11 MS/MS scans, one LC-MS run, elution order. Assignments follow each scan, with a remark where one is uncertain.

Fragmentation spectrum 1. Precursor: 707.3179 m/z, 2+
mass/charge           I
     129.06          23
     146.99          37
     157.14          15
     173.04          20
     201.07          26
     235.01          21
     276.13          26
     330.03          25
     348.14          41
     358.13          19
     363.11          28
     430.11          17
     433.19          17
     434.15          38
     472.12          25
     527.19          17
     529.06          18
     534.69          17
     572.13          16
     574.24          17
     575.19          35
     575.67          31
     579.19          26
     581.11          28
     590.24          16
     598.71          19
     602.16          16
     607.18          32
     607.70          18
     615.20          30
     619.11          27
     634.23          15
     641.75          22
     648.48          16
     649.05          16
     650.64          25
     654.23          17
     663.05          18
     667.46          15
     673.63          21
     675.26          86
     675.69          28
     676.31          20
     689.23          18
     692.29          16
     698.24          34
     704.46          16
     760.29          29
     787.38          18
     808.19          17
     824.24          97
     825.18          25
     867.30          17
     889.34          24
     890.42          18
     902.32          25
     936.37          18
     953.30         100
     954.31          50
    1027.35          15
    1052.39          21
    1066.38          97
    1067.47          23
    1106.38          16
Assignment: LSM(ox)LEDQM(ox)ASEK 0.99
Calculated mass: 1412.6163 Da
Mass error: +3.5 ppm
Order taken from the database: L1-S2, D6-Q7
Ions assigned: 129.06 -> y1-H2O; 146.99 -> y1; 173.04 -> a2; 201.07 -> b2; 276.13 -> y2; 330.03 -> b3-H2O; 348.14 -> b3; 363.11 -> y3; 433.19 -> a4; 434.15 -> y4; 572.13 -> b5-H2O; 581.11 -> y5; 590.24 -> b5; 607.18 -> y10²⁺; 698.24 -> prec-H2O²⁺; 824.24 -> y7; 825.18 -> y7 isotope; 953.30 -> y8; 954.31 -> y8 isotope; 1066.38 -> y9; 1067.47 -> y9 isotope

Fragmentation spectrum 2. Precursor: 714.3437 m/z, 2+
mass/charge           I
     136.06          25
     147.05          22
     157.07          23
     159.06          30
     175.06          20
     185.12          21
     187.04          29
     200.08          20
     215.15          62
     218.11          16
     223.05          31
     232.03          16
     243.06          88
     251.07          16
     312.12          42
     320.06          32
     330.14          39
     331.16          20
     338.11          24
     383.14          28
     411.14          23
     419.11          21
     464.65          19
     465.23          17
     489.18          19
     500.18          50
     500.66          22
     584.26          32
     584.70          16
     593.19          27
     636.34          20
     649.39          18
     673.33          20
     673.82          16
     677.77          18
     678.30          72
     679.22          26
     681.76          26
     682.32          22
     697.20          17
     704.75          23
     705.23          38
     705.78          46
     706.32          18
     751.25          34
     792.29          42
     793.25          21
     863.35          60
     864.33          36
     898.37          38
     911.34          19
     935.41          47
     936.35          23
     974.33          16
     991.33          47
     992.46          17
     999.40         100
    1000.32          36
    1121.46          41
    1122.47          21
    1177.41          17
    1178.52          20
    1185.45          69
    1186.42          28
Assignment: LESVTM(ox)DM(ox)LGTAK 0.99
Calculated mass: 1426.6684 Da
Mass error: +3.1 ppm
Order taken from the database: L1-E2, L9-T11
Ions assigned: 147.05 -> y1; 200.08 -> y2-H2O; 215.15 -> a2; 218.11 -> y2; 243.06 -> b2; 312.12 -> b3-H2O; 330.14 -> b3; 411.14 -> b4-H2O; 489.18 -> y5; 500.18 -> y9²⁺; 593.19 -> y11²⁺; 636.34 -> y6; 705.78 -> prec-H2O²⁺; 751.25 -> y7; 792.29 -> b7; 793.25 -> b7 isotope; 898.37 -> y8; 911.34 -> a8; 999.40 -> y9; 1000.32 -> y9 isotope; 1185.45 -> y11; 1186.42 -> y11 isotope

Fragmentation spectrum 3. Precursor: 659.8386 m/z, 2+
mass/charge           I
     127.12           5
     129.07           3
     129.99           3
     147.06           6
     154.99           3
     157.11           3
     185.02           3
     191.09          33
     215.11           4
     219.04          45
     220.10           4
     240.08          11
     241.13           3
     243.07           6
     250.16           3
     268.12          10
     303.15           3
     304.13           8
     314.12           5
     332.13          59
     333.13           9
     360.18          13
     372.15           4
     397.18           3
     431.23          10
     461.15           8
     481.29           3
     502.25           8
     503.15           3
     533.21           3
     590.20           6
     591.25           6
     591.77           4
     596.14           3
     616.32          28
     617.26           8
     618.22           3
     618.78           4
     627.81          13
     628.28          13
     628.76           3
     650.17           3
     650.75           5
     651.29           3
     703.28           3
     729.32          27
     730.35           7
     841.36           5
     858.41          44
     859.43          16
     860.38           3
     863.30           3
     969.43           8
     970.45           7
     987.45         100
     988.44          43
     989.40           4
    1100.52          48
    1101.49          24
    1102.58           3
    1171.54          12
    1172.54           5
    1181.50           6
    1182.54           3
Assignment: M(ox)AIEEINAAGGVK 0.99
Calculated mass: 1317.6599 Da
Mass error: +2.1 ppm
Order taken from the database: G11-V12
Ions assigned: 129.07 -> y1-H2O; 129.99 -> y1-NH3; 147.06 -> y1; 191.09 -> a2; 219.04 -> b2; 303.15 -> y3; 304.13 -> a3; 314.12 -> b3-H2O; 332.13 -> b3; 360.18 -> y4; 431.23 -> y5; 461.15 -> b4; 502.25 -> y6; 503.15 -> y6 isotope; 590.20 -> b5; 616.32 -> y7; 617.26 -> y7 isotope; 650.75 -> prec-H2O²⁺; 703.28 -> b6; 729.32 -> y8; 730.35 -> y8 isotope; 841.36 -> y9-NH3; 858.41 -> y9; 859.43 -> y9 isotope; 969.43 -> y10-H2O; 987.45 -> y10; 988.44 -> y10 isotope; 1100.52 -> y11; 1101.49 -> y11 isotope; 1171.54 -> y12; 1172.54 -> b12

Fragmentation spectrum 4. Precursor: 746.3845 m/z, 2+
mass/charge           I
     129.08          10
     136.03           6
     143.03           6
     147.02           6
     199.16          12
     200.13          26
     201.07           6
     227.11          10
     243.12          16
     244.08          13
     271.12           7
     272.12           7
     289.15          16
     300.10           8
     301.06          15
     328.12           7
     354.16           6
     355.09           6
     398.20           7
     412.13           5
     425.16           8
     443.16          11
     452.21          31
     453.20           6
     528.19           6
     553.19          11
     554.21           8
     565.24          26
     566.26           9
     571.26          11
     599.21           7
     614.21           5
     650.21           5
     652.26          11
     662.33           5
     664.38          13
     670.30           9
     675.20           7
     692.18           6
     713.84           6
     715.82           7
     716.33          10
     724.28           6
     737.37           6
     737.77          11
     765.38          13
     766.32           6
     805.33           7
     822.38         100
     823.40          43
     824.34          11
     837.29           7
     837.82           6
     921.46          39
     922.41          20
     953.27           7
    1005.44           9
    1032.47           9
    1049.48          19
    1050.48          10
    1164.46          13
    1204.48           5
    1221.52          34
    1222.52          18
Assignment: AAGAGDQVGTVLYNR 0.99
Calculated mass: 1490.7478 Da
Mass error: +4.5 ppm
Order taken from the database: N14-R15
Ions assigned: 136.03 -> immonium Y; 143.03 -> b2; 200.13 -> b3; 243.12 -> a4; 272.12 -> y2-NH3; 289.15 -> y2; 300.10 -> a5; 328.12 -> b5; 425.16 -> b6-H2O; 443.16 -> b6; 452.21 -> y3; 453.20 -> y3 isotope; 553.19 -> b7-H2O; 565.24 -> y4; 566.26 -> y4 isotope; 571.26 -> b7; 652.26 -> b8-H2O; 664.38 -> y5; 670.30 -> b8; 737.37 -> prec-H2O²⁺; 765.38 -> y6; 766.32 -> y6 isotope; 805.33 -> y7-NH3; 822.38 -> y7; 823.40 -> y7 isotope; 921.46 -> y8; 922.41 -> y8 isotope; 1032.47 -> y9-NH3; 1049.48 -> y9; 1050.48 -> y9 isotope; 1164.46 -> y10; 1204.48 -> y11-NH3; 1221.52 -> y11; 1222.52 -> y11 isotope

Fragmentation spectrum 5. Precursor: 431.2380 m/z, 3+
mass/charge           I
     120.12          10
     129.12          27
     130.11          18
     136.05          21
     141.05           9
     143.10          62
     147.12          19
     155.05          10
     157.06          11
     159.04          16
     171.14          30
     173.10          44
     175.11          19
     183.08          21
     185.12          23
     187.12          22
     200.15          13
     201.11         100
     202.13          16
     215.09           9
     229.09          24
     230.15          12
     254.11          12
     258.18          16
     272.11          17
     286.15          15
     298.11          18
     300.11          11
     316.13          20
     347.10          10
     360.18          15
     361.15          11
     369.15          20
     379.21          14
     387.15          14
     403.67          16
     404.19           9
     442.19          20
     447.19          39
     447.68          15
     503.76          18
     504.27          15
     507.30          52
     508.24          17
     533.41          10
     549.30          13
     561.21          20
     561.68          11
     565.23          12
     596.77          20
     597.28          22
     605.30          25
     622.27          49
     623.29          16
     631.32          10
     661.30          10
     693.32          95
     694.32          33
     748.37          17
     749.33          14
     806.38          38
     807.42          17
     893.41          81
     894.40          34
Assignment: VADISLADFGRK 0.99
Calculated mass: 1290.6932 Da
Mass error: -0.8 ppm
Order taken from the database: G10-R11
Ions assigned: 120.12 -> immonium F; 143.10 -> a2; 147.12 -> y1; 171.14 -> b2; 254.11 -> y4²⁺; 258.18 -> a3; 286.15 -> b3 or y2-NH3; 300.11 -> b6²⁺; 347.10 -> y6²⁺; 360.18 -> y3; 403.67 -> y7²⁺; 447.19 -> y8²⁺; 503.76 -> y9²⁺; 507.30 -> y4; 508.24 -> y4 isotope; 561.21 -> y10²⁺; 597.28 -> y11²⁺; 605.30 -> y5-NH3; 622.27 -> y5; 623.29 -> y5 isotope; 693.32 -> y6; 694.32 -> y6 isotope; 806.38 -> y7; 807.42 -> y7 isotope; 893.41 -> y8; 894.40 -> y8 isotope

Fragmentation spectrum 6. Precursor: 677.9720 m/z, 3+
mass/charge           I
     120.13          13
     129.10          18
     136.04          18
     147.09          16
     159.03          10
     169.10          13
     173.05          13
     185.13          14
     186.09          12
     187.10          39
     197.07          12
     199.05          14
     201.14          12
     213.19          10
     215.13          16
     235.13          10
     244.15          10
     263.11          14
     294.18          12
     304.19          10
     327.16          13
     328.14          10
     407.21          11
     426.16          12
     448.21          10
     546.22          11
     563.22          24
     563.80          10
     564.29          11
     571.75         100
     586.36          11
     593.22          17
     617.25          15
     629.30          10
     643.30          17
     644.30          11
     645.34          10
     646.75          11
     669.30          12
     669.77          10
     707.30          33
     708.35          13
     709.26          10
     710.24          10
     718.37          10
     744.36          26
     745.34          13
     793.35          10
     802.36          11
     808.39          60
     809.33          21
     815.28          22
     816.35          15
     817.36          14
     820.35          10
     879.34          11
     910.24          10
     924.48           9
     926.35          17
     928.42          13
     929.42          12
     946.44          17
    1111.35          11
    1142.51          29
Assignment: FDNADFTDANLTNGELM(ox)K 0.99
Calculated mass: 2030.8891 Da
Mass error: +2.5 ppm
Order taken from the database: F1-D2, N3-A4, F6-D8, A9-N10, G14-E15
Ions assigned: 120.13 -> immonium F; 129.10 -> y1-H2O; 147.09 -> y1; 235.13 -> a2; 263.11 -> b2; 294.18 -> y2; 407.21 -> y3; 448.21 -> b4; 546.22 -> b5-NH3; 563.22 -> b5; 593.22 -> y5; 707.30 -> y6; 708.35 -> y6 isotope; 793.35 -> b7-H2O or y14²⁺; 808.39 -> y7; 809.33 -> y7 isotope; 926.35 -> b8; 1111.35 -> b10

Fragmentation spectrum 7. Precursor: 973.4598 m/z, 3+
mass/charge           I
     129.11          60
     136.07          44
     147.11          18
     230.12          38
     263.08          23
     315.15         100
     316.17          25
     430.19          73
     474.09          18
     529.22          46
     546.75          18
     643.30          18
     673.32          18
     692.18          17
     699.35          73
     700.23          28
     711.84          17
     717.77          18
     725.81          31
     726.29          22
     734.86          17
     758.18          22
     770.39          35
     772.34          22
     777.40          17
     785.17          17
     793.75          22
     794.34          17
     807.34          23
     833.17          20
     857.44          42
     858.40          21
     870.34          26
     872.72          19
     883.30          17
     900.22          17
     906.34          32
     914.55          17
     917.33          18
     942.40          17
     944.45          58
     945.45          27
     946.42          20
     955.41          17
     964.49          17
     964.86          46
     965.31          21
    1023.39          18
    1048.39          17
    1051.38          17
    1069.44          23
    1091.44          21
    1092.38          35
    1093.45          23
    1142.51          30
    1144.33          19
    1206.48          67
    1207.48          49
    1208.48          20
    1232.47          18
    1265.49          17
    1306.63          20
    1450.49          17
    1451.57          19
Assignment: TKPFNDGFNAATGEYVDM(ox)SSAGIVDPAK 0.99
Calculated mass: 2917.3440 Da
Mass error: +4.6 ppm
Order taken from the database: T1-K2, P3-F4, N5-A10, A11-E14, G22-I23, P26-A27
Ions assigned: 129.11 -> y1-H2O; 136.07 -> immonium Y; 147.11 -> y1; 230.12 -> b2; 315.15 -> y3; 430.19 -> y4; 474.09 -> b4; 529.22 -> y5; 546.75 -> b10²⁺ or y11²⁺; 699.35 -> y7; 700.23 -> y7 isotope; 725.81 -> b14²⁺; 734.86 -> y14²⁺; 770.39 -> y8; 807.34 -> b15²⁺; 857.44 -> y9; 858.40 -> y9 isotope; 914.55 -> b17²⁺; 944.45 -> y10; 945.45 -> y10 isotope; 1091.44 -> y11; 1092.38 -> b10; 1093.45 -> b10 isotope; 1206.48 -> y12; 1207.48 -> y12 isotope; 1450.49 -> b14

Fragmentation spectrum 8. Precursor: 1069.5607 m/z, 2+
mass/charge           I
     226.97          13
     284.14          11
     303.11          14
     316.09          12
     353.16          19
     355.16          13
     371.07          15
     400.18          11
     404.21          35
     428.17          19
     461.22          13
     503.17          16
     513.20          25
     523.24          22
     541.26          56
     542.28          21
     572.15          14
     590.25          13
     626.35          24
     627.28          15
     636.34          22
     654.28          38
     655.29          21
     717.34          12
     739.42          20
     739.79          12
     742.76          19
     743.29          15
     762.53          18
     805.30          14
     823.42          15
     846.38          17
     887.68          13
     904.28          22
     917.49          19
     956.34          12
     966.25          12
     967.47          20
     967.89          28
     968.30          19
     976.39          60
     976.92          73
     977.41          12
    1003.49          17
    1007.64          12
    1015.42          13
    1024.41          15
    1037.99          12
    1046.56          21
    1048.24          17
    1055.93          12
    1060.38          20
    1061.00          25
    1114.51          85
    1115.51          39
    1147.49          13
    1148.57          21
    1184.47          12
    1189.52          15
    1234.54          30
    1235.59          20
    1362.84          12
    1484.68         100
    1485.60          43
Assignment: LIGAGELPSSVPYDASSLYAK 0.90
Calculated mass: 2137.0943 Da
Mass error: +5.9 ppm
Order taken from the database: L1-G3, G5-E6, P8-V11, P12-D14, A15-K21
Ions assigned: 284.14 -> b3; 355.16 -> b4; 513.20 -> a6; 523.24 -> b6-H2O; 541.26 -> b6; 542.28 -> b6 isotope; 626.35 -> a7; 636.34 -> b7-H2O; 654.28 -> b7; 655.29 -> b7 isotope; 739.42 -> y7; 742.76 -> y14²⁺; 1024.41 -> b11; 1060.38 -> prec-H2O²⁺; 1114.51 -> y10; 1115.51 -> y10 isotope; 1484.68 -> y14; 1485.60 -> y14 isotope

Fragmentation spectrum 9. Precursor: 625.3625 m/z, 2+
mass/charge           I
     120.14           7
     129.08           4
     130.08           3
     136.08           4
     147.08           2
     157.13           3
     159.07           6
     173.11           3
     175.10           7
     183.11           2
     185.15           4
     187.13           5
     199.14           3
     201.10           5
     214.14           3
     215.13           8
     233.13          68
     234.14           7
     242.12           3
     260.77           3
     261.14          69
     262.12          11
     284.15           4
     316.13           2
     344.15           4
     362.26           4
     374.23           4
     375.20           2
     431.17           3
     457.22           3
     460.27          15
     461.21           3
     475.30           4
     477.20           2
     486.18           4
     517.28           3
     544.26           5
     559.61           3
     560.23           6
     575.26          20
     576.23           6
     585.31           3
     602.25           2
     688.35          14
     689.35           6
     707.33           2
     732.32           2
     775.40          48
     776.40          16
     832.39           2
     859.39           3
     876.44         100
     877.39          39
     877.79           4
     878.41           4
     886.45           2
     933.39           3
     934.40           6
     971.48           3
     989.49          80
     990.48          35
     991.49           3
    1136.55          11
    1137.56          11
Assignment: IFITSIDSVVR 0.99
Calculated mass: 1248.7078 Da
Mass error: +2.1 ppm
Order taken from the database: S8-V10
Ions assigned: 120.14 -> immonium F; 157.13 -> y1-H2O; 175.10 -> y1; 233.13 -> a2; 261.14 -> b2; 374.23 -> b3; 457.22 -> b4-H2O; 460.27 -> y4; 461.21 -> y4 isotope; 475.30 -> b4; 544.26 -> b5-H2O; 575.26 -> y5; 576.23 -> y5 isotope; 688.35 -> y6; 689.35 -> y6 isotope; 775.40 -> y7; 776.40 -> y7 isotope; 876.44 -> y8; 971.48 -> y9-H2O; 989.49 -> y9; 990.48 -> y9 isotope; 1136.55 -> y10

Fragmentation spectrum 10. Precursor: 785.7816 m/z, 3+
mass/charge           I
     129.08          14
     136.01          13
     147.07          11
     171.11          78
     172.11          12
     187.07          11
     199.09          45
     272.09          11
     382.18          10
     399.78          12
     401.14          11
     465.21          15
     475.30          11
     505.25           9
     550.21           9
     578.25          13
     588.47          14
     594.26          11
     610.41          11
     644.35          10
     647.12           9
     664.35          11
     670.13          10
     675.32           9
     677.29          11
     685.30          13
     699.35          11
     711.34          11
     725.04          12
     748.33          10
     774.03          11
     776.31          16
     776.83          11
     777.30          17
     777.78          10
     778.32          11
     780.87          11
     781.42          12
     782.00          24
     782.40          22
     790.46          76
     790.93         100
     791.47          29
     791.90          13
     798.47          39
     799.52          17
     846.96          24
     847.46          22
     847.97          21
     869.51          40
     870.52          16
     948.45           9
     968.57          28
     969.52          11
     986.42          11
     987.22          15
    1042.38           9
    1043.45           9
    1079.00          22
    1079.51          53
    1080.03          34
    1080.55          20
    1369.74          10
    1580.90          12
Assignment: VVGEDYLPLGNTEVAPIISKIK 0.99
Calculated mass: 2354.3097 Da
Mass error: +5.6 ppm
Order taken from the database: G3-Y6, P8-L9, N11-E13, P16-I17, S19-I21
Ions assigned: 129.08 -> y1-H2O; 136.01 -> immonium Y; 147.07 -> y1; 171.11 -> a2; 199.09 -> b2; 399.78 -> y7²⁺; 475.30 -> y4; 588.47 -> y5; 685.30 -> y13²⁺ or b13-H2O²⁺; 748.33 -> a7; 776.31 -> b7; 781.42 -> y7-NH3 or y15-H2O²⁺; 790.93 -> y15²⁺; 798.47 -> y7; 799.52 -> y7 isotope; 846.96 -> y16²⁺; 869.51 -> y8; 870.52 -> y8 isotope; 968.57 -> y9; 969.52 -> y9 isotope; 986.42 -> b9; 1043.45 -> b10; 1079.51 -> y20²⁺; 1369.74 -> y13

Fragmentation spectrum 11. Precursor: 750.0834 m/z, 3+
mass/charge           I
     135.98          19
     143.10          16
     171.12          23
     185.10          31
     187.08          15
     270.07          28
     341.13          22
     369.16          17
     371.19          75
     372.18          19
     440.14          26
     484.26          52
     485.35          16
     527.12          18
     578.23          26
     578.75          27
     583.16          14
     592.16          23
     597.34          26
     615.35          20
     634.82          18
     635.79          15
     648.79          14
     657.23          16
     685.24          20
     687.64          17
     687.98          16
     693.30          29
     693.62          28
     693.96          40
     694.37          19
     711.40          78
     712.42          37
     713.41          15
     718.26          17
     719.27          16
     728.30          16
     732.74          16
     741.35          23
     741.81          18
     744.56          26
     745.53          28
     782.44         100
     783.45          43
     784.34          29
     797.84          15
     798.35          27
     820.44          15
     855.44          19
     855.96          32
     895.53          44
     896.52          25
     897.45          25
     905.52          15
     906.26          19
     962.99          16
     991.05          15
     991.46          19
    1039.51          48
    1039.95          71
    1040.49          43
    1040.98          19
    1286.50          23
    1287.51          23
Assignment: VAPGDVATDKDGNIIANLIPVR 0.50; or VAPGDVATDKDGNILANLIPVR 0.50
Mass alone cannot separate the I and L versions.
Ions assigned for the leading candidate: 143.10 -> a2; 171.12 -> b2; 371.19 -> y3; 372.18 -> y3 isotope; 440.14 -> b5; 484.26 -> y4; 485.35 -> y4 isotope; 597.34 -> y5; 693.62 -> y20³⁺; 711.40 -> y6; 712.42 -> y6 isotope; 782.44 -> y7; 783.45 -> y7 isotope; 798.35 -> a9; 820.44 -> y15²⁺; 855.96 -> y16²⁺; 895.53 -> y8; 896.52 -> y8 isotope; 962.99 -> y18²⁺; 991.46 -> y19²⁺; 1039.95 -> y20²⁺

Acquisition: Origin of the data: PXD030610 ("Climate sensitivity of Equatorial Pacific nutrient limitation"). Surface-seawater microbial communities were sampled at five major sites along a tropical Pacific transect running from iron-limited to nitrogen-limited waters, alongside nutrient-addition bioassays and fluorescence measurements. The metaproteomes, focused on Prochlorococcus nutrient-stress and photosystem proteins, were compared across the iron-to-nitrogen limitation transition. Sample details: organism: marine plankton community; material: filtered near-surface seawater particles. Protease used: trypsin. Run on Orbitrap Fusion. Low-resolution MS/MS; allow 0.5 m/z on fragment masses.